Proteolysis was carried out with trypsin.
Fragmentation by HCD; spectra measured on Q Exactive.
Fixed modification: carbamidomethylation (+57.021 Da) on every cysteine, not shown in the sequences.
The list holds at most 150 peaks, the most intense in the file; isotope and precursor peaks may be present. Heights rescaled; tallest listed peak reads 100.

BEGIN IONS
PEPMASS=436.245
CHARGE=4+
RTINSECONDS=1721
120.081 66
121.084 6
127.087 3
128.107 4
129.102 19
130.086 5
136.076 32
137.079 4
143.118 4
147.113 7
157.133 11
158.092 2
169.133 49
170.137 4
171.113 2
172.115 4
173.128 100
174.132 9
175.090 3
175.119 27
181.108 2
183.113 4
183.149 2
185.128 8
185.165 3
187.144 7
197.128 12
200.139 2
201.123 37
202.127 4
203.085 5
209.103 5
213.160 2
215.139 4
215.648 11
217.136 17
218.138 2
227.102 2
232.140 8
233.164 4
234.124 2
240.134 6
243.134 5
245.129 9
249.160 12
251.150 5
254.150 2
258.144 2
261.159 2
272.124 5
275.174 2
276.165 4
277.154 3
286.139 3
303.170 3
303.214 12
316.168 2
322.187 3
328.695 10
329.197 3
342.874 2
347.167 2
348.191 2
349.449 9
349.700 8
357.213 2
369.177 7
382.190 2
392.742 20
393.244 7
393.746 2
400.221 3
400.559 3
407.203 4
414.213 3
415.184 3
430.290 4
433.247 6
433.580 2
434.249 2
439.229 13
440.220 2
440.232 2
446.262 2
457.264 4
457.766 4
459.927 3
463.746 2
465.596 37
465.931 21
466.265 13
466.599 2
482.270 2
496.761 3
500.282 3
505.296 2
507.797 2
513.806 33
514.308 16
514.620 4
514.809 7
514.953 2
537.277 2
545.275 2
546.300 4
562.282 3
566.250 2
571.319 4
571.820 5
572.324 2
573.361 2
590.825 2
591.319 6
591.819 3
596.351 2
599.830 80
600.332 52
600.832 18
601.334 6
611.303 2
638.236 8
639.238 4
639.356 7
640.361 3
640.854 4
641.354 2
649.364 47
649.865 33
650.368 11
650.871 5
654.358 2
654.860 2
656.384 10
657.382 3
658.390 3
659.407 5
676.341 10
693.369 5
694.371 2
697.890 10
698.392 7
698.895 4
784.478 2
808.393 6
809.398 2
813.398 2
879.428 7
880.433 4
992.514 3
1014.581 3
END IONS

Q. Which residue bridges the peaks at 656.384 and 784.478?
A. The residue mass of lysine (K) is 128.095, which matches the gap of 128.094.

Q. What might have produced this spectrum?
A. SLFPVGDLEKPEVRR
Confidence in the match: confident, 99%
Alternative assignments: -

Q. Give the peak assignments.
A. 173.128 (a2), 599.830 (y10^2+), 120.081 (immonium F), 600.332 (y10^2+ iso1), 169.133 (internal-PV-CO), 649.364 (y11^2+), 465.596 (y12^3+), 201.123 (b2), 513.806 (y8^2+), 649.865 (y11^2+ iso1), 175.119 (y1), 465.931 (y12^3+ iso1), 392.742 (y6^2+), 600.832 (y10^2+ iso2), 514.308 (y8^2+ iso1), 466.265 (y12^3+ iso2), 197.128 (internal-PV), 215.648 (y3^2+), 650.368 (y11^2+ iso2), 656.384 (y5), 328.695 (y5^2+), 697.890 (y12^2+), 245.129 (internal-FP), 349.449 (y12^4+), 174.132 (a2 iso1), 349.700 (y12^4+ iso1), 393.244 (y6^2+ iso1), 698.392 (y12^2+ iso1), 639.356 (y5-NH3), 514.809 (y8^2+ iso2), 369.177 (internal-PVGD), 121.084 (immonium F iso1), 601.334 (y10^2+ iso3), 433.247 (y11^3+), 240.134 (internal-EK-H2O), 591.319 (y10-NH3^2+), 571.820 (y9^2+ iso1), 272.124 (internal-VGD), 650.871 (y11^2+ iso3), 243.134 (internal-LE), 170.137 (internal-PV-CO iso1), 640.854 (y11-NH3^2+), 430.290 (y3), 457.264 (y7^2+), 571.319 (y9^2+), 202.127 (b2 iso1), 514.620 (y13^3+), 215.139 (internal-LE-CO), 183.113 (b2-H2O), 698.895 (y12^2+ iso2), 233.164 (internal-LF-CO), 457.766 (y7^2+ iso1), 400.221 (y10^3+), 640.361 (y5-NH3 iso1), 286.139 (internal-GDL), 657.382 (y5 iso1), 329.197 (y5^2+ iso1), 415.184 (internal-GDLE), 400.559 (y10^3+ iso1), 658.390 (y5 iso2), 591.819 (y10-NH3^2+ iso1), 227.102 (internal-PE), 254.150 (internal-PVG), 514.953 (y13^3+ iso1), 258.144 (internal-EK), 466.599 (y12^3+ iso3), 641.354 (y11-NH3^2+ iso1), 433.580 (y11^3+ iso1), 482.270 (internal-PEVR), 348.191 (b3), 611.303 (internal-PVGDLE), 572.324 (y9^2+ iso2), 342.874 (y8^3+), 590.825 (y10-H2O^2+), 784.478 (y6), 261.159 (internal-LF), 393.746 (y6^2+ iso2), 505.296 (y8-NH3^2+), 158.092 (y1-NH3)